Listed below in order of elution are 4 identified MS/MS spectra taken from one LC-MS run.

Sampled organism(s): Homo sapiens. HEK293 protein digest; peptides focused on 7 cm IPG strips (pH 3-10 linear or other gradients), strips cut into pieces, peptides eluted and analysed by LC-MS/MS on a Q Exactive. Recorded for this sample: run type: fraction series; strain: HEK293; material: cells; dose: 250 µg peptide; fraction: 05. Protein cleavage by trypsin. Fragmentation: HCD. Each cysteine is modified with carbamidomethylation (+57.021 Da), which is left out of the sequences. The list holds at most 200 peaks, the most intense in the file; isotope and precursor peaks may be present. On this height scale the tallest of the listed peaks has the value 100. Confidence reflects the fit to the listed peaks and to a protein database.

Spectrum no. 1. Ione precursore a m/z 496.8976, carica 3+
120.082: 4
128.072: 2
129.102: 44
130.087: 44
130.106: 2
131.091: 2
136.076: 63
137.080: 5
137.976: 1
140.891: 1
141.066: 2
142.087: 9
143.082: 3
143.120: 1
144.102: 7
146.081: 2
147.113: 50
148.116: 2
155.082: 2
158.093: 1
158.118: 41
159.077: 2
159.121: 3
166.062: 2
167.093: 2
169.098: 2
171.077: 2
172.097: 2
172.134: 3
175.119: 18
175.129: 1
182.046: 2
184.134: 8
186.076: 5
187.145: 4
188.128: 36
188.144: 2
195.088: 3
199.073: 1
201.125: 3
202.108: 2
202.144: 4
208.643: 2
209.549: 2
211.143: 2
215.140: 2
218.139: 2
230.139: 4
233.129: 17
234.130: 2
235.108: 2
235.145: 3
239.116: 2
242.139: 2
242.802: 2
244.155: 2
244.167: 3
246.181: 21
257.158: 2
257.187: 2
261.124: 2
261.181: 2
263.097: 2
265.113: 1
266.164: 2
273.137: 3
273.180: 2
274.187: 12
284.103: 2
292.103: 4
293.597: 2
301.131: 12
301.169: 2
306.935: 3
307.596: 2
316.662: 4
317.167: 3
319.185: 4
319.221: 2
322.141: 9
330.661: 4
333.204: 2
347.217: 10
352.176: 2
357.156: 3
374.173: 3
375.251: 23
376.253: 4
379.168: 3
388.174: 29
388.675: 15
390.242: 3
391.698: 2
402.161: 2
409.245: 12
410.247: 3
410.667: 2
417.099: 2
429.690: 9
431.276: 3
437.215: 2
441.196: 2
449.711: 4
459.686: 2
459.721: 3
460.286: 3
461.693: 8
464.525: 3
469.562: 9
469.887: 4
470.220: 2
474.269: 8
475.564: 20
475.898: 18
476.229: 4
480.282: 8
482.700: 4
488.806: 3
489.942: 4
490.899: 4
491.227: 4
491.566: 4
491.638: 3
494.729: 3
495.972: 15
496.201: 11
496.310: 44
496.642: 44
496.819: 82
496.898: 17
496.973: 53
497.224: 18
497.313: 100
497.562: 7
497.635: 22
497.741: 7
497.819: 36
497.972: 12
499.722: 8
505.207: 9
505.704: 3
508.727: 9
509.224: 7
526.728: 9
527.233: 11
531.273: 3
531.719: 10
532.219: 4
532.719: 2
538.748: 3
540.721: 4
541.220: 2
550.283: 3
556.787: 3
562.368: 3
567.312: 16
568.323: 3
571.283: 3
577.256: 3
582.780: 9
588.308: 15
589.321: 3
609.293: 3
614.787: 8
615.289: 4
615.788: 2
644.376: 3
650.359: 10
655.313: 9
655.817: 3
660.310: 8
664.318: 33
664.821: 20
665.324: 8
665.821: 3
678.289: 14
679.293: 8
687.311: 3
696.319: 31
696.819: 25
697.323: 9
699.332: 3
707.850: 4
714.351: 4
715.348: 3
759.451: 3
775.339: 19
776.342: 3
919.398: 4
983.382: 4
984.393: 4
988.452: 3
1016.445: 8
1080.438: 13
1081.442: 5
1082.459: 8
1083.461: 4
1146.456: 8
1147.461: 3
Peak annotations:
y1-H2O: 129.10
y1-NH3: 130.09
y1-H2O 13C: 130.11
y1-NH3 13C: 131.09
immonium Y: 136.08
immonium Y 13C: 137.08
int(SA-H2O): 141.07
y1: 147.11
y1 13C: 148.12
int(SA): 159.08
a2: 233.13
a2 13C: 234.13
int(AY): 235.11
y2: 246.18
b2: 261.12
b5-NH3^2: 322.14
b5^2: 330.66
b6-H2O^2: 379.17
b6^2: 388.17
b6^2 13C: 388.68
y3: 409.25
y3 13C: 410.25
b7^2: 461.69
p-CH4SO^3: 475.56
p-CH4SO^3 13C: 475.90
p-CH4SO^3 13C2: 476.23
y4: 480.28
p-H2O^3: 490.90
p-NH3^3: 491.23
p-NH3^3 13C: 491.57
p^3: 496.90
b8^2: 505.21
b8^2 13C: 505.70
b4: 531.27
b9-H2O^2: 531.72
b9-H2O^2 13C: 532.22
b9-H2O^2 13C2: 532.72
b9^2: 540.72
b9^2 13C: 541.22
y5-NH3: 550.28
y5: 567.31
y10^2: 614.79
y10^2 13C: 615.29
y10^2 13C2: 615.79
b5: 660.31
y11-CH4SO^2: 664.32
y11-CH4SO^2 13C: 664.82
y11-CH4SO^2 13C2: 665.32
y11-CH4SO^2 13C3: 665.82
y11-H2O^2: 687.31
y11^2: 696.32
y11^2 13C: 696.82
y11^2 13C2: 697.32
y6: 714.35
y6 13C: 715.35
b6: 775.34
b6 13C: 776.34
b9-CH4SO: 1016.45
b9: 1080.44
b9 13C: 1081.44
Interpretation: PYRNEDM(+15.99)SAYVK - confident
Calculated monoisotopic mass: 1487.6715 Da
Precursor error: -0.3 ppm
Protein match: YEATS domain-containing protein 4 (YEATS4, O95619)
Protein's organism: Homo sapiens
Observed mass: 1487.671 Da

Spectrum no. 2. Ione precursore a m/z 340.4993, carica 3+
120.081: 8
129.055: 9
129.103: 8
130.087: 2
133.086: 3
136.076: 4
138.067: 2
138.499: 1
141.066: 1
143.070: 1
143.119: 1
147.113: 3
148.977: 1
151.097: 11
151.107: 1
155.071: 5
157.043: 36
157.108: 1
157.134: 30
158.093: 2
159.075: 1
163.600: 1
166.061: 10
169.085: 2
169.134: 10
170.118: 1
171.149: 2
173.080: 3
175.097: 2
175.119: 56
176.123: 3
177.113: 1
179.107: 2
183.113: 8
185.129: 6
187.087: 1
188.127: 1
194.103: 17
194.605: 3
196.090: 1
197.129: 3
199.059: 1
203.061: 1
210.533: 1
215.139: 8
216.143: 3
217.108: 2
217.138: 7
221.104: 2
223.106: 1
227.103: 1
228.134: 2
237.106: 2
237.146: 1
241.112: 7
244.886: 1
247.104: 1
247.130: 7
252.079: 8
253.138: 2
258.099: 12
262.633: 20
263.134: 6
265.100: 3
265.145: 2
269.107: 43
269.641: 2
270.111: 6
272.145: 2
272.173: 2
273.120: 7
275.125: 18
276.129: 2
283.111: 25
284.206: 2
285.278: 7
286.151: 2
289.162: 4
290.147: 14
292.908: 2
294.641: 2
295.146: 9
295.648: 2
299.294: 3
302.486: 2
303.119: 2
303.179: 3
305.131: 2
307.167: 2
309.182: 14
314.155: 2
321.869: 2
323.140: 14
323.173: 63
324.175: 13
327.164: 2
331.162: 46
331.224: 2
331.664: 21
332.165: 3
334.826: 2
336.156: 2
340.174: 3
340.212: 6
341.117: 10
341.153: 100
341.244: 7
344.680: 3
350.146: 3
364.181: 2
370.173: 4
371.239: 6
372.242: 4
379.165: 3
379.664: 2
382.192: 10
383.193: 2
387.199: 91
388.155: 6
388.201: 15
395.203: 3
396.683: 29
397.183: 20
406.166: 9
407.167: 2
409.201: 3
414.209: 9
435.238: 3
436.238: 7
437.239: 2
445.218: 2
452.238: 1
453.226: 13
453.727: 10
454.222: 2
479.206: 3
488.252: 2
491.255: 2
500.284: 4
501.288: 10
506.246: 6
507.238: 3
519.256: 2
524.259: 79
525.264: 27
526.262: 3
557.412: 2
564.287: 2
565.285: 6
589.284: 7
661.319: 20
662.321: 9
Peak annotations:
y1-H2O: 157.11
y1-NH3: 158.09
y1: 175.12
y1 13C: 176.12
y3^2: 194.10
y3^2 13C: 194.61
b2: 228.13
int(MH-CO): 241.11
int(HH-CO): 247.13
y4^2: 262.63
y4^2 13C: 263.13
int(MH): 269.11
int(MH) 13C: 270.11
y2-NH3: 273.12
int(HH): 275.13
int(HH) 13C: 276.13
y2: 290.15
y7^3: 302.49
y5^2: 331.16
y5^2 13C: 331.66
y5^2 13C2: 332.17
p-NH3^3: 334.83
int(HPD): 350.15
y3-NH3: 370.17
int(LMH): 382.19
int(LMH) 13C: 383.19
y3: 387.20
y3 13C: 388.20
y6^2: 396.68
y6^2 13C: 397.18
int(MHH): 406.17
int(MHH) 13C: 407.17
y7^2: 453.23
y7^2 13C: 453.73
y4-H2O: 506.25
y4: 524.26
y4 13C: 525.26
y5: 661.32
y5 13C: 662.32
Interpretation: (+43.01)-ALMHHPDR - confident
Calculated monoisotopic mass: 1018.4767 Da
Precursor error: -0.6 ppm
Protein match: DnaJ homolog subfamily C member 7 (DNAJC7, Q99615)
Protein's organism: Homo sapiens
Observed mass: 1018.476 Da

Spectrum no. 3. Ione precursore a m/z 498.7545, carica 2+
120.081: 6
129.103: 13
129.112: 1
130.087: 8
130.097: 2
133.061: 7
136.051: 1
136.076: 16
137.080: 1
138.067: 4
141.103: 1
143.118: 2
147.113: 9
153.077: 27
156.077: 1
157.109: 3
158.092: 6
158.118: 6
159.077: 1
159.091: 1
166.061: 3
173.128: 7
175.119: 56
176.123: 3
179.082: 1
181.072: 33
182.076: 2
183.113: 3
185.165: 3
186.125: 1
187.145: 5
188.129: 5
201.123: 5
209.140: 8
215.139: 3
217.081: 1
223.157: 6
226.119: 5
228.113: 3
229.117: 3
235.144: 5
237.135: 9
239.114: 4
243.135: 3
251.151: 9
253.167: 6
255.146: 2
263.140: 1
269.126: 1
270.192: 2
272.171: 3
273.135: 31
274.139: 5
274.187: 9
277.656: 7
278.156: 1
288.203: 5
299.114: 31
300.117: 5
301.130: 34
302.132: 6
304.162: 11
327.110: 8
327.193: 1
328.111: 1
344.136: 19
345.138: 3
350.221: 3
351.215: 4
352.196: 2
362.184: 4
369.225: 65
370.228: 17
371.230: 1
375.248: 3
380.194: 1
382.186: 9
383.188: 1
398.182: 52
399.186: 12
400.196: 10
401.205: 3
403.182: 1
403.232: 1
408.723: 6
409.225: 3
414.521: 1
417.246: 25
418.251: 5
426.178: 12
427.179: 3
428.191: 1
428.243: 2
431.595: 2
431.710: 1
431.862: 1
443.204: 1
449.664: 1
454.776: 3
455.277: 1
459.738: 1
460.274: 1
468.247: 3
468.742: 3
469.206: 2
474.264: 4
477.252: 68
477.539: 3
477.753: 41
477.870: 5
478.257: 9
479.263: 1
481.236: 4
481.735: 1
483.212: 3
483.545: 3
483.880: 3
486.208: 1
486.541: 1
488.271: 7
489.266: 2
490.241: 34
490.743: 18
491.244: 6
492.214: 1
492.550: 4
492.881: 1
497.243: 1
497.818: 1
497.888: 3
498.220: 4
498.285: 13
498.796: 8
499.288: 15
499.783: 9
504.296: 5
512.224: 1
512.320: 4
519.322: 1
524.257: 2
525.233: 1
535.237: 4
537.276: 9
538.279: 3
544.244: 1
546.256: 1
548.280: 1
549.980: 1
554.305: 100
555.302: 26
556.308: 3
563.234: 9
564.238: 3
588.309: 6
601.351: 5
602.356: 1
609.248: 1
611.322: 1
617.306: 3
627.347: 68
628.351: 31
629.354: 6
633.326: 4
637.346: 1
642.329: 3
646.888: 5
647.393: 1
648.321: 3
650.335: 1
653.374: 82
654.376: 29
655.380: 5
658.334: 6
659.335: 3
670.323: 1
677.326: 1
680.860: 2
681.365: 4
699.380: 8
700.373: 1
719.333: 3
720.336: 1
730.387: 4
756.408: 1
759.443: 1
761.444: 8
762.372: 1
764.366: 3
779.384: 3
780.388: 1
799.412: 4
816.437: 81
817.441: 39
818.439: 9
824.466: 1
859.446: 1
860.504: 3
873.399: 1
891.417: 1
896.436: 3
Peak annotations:
immonium R: 129.11
immonium Y: 136.08
immonium Y 13C: 137.08
a1: 153.08
y1-H2O: 157.11
y1-NH3: 158.09
y1: 175.12
y1 13C: 176.12
b1: 181.07
b1 13C: 182.08
int(VH-CO): 209.14
int(LE-CO): 215.14
int(HL-CO): 223.16
int(YV-CO): 235.14
int(VH): 237.14
int(LE): 243.14
int(HL): 251.15
int(YV): 263.14
y4^2: 277.66
y4^2 13C: 278.16
y2: 304.16
y5^2: 327.19
b2: 344.14
b2 13C: 345.14
int(VHL): 350.22
int(HLE-H2O): 362.18
int(HLE): 380.19
int(YVH): 400.20
y6^2: 408.72
y6^2 13C: 409.23
y3: 417.25
y3 13C: 418.25
b3: 443.20
int(VHLE): 479.26
p-NH3^2: 490.24
p-NH3^2 13C: 490.74
p-NH3^2 13C2: 491.24
y4-NH3: 537.28
y4-NH3 13C: 538.28
y4: 554.31
y5: 653.37
y5 13C: 654.38
y5 13C2: 655.38
y6-NH3: 799.41
y6: 816.44
y6 13C: 817.44
y6 13C2: 818.44
Interpretation: (+43.01)-HYVHLER - confident
Calculated monoisotopic mass: 995.4937 Da
Precursor error: +0.7 ppm
Protein match: Glycogen debranching enzyme (AGL, P35573)
Protein's organism: Homo sapiens
Observed mass: 995.494 Da

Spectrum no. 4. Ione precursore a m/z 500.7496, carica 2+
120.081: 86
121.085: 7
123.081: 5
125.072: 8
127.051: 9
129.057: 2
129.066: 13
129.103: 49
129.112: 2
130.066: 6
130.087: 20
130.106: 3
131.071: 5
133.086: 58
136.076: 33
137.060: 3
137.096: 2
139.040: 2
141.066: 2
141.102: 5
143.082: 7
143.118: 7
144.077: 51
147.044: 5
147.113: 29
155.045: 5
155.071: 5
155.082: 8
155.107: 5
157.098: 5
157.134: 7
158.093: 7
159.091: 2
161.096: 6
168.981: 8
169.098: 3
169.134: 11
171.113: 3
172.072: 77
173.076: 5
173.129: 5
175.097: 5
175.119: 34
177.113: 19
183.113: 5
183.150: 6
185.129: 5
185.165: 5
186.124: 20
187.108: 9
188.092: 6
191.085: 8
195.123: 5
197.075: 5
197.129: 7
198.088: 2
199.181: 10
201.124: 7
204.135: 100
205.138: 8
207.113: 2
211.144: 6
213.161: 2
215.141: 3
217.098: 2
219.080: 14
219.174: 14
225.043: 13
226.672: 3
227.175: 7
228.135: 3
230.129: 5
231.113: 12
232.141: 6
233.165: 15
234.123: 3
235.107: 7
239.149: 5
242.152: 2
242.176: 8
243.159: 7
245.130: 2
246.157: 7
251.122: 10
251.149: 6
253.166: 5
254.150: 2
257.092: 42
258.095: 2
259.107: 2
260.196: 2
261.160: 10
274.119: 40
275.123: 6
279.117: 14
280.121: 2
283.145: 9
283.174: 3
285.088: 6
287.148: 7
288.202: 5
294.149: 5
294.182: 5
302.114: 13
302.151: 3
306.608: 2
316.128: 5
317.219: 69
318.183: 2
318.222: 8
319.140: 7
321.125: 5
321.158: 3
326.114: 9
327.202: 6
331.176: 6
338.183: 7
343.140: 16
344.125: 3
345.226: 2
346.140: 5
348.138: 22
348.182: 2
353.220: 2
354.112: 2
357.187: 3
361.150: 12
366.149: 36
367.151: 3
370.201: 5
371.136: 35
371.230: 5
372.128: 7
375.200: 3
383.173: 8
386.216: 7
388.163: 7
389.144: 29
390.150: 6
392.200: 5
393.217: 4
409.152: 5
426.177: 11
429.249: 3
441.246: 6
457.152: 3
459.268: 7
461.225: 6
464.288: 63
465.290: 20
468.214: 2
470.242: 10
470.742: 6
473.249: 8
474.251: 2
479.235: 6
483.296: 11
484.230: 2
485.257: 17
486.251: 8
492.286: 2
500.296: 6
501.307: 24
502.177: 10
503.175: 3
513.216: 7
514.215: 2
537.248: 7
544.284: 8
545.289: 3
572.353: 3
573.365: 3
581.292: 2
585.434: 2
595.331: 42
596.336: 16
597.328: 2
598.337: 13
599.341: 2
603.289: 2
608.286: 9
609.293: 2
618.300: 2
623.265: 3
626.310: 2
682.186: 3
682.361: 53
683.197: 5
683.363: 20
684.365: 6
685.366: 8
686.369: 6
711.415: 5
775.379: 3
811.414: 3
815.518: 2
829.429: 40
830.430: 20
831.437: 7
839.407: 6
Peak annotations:
immonium F: 120.08
immonium F 13C: 121.09
y1-H2O: 129.10
y1-NH3: 130.09
int(LG-CO): 143.12
a1: 144.08
y1: 147.11
int(LG): 171.11
b1: 172.07
b1 13C: 173.08
y2-H2O: 186.12
y2-NH3: 187.11
int(SM-CO): 191.09
y2: 204.14
y2 13C: 205.14
int(FS-CO): 207.11
int(FS-H2O): 217.10
int(SM): 219.08
int(FL-CO): 233.17
int(FS): 235.11
int(MF-CO): 251.12
int(FL): 261.16
int(MF): 279.12
int(MF) 13C: 280.12
b2-NH3: 302.11
y3: 317.22
int(FLG): 318.18
y3 13C: 318.22
b2: 319.14
int(FSM-H2O): 348.14
int(FSM): 366.15
int(FSM) 13C: 367.15
b3-H2O: 388.16
b3-NH3: 389.14
b3-NH3 13C: 390.15
int(MFL): 392.20
y4: 464.29
y4 13C: 465.29
int(SMFL): 479.24
int(FSMF): 513.22
int(FSMF) 13C: 514.22
y5: 595.33
y5 13C: 596.34
y6: 682.36
y6 13C: 683.36
y6 13C2: 684.37
y7-H2O: 811.41
y7: 829.43
y7 13C: 830.43
y7 13C2: 831.44
Interpretation: (+43.01)-QFSMFLGK - confident
Calculated monoisotopic mass: 999.4848 Da
Precursor error: -0.1 ppm
Protein match: Glutathione S-transferase Mu 3 (GSTM3, P21266)
Protein's organism: Homo sapiens
Observed mass: 999.485 Da